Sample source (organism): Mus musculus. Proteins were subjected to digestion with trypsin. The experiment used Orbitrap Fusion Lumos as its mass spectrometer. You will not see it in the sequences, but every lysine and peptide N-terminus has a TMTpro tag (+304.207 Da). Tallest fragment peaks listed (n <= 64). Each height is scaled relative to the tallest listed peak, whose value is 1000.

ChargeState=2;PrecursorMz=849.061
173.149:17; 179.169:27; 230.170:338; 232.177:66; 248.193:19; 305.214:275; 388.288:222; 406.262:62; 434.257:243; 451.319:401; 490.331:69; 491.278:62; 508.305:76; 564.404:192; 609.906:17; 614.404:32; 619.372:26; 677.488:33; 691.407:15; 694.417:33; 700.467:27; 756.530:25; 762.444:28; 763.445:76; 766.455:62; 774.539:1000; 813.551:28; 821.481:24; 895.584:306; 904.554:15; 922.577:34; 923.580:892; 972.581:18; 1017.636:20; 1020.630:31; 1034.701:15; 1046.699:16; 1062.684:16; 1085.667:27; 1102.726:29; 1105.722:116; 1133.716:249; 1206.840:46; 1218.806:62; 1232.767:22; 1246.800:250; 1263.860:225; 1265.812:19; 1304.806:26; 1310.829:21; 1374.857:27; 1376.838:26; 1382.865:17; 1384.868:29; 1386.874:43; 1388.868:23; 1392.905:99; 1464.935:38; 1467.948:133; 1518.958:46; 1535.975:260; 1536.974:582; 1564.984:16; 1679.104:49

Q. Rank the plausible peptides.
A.
1. EGKPLLK | very strong

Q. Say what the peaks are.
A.
| m/z | ion |
|---|---|
| 774.539 | y4 |
| 923.580 | b3 |
| 451.319 | y1 |
| 895.584 | a3 |
| 305.214 | tag ion |
| 1246.800 | b6 |
| 1133.716 | b5 |
| 434.257 | b1 |
| 1263.860 | y6 |
| 564.404 | y2 |
| 1105.722 | a5 |
| 490.331 | internal GK |
| 1218.806 | a6 |
| 491.278 | b2 |
| 406.262 | a1 |
| 1206.840 | y5 |
| 677.488 | y3 |
| 1020.630 | b4 |
| 700.467 | internal GKPL |
| 756.530 | y4-H2O |

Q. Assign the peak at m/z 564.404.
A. m/z 564.404 is labelled y2, which refers to the last 2 residues (LK), charge 1+.

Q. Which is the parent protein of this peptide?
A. Elongation factor 2 (Eef2, P58252), residues 331 to 337.